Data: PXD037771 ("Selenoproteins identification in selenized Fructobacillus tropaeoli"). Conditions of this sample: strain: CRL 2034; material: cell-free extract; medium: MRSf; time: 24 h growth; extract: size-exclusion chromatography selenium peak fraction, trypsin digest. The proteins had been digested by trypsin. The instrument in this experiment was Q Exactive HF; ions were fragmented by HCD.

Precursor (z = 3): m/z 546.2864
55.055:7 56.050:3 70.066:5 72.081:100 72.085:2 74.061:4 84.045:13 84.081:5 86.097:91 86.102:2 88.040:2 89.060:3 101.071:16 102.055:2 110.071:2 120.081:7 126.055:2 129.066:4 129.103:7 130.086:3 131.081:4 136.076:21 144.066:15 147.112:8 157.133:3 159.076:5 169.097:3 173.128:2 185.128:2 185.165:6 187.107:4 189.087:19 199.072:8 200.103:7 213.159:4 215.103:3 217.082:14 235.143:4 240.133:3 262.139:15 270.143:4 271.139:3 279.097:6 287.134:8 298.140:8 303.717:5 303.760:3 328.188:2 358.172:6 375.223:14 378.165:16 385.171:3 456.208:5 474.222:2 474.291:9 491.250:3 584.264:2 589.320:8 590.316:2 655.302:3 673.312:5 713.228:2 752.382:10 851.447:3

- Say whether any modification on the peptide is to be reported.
  No reportable modification.

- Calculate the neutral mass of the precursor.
  1635.837 Da, calculated as (m/z − 1.00728) × 3.

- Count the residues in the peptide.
  Its length is 15 residues.

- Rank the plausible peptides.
  DTVSAQALVYDVLDK
Chance of being right: 99%

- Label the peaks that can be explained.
  147.112 [y1], 74.061 [y1²⁺], 262.139 [y2], 375.223 [y3], 474.291 [y4], 589.320 [y5], 752.382 [y6], 851.447 [y7], 217.082 [b2], 474.222 [b5], 673.312 [b7], 129.103 [y1-H2O], 130.086 [y1-NH3], 199.072 [b2-H2O], 298.140 [b3-H2O], 385.171 [b4-H2O], 456.208 [b5-H2O], 584.264 [b6-H2O], 655.302 [b7-H2O], 88.040 [a1], 189.087 [a2], 131.081 [internal SA-CO], 157.133 [internal AL-CO], 159.076 [internal SA], 169.097 [internal VS-H2O], 185.128 [internal AL], 185.165 [internal LV-CO], 187.107 [internal VS], 200.103 [internal AQ], 213.159 [internal LV], 215.103 [internal DV], 271.139 [internal AQA], 279.097 [internal YD], 287.134 [internal SAQ], 328.188 [internal DVL], 358.172 [internal SAQA], 378.165 [internal VYD], 491.250 [internal LVYD], 72.081 [immonium V], 84.045 [immonium Q-NH3], 84.081 [immonium K-NH3], 86.097 [immonium L/I], 101.071 [immonium Q], 136.076 [immonium Y]

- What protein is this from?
  Phosphoribosylamine--glycine ligase (purD, A0A3F3H1I1), residues 385 to 399.

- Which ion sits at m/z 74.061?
  m/z 74.061 = y1²⁺; the last residue (K), charge 2+.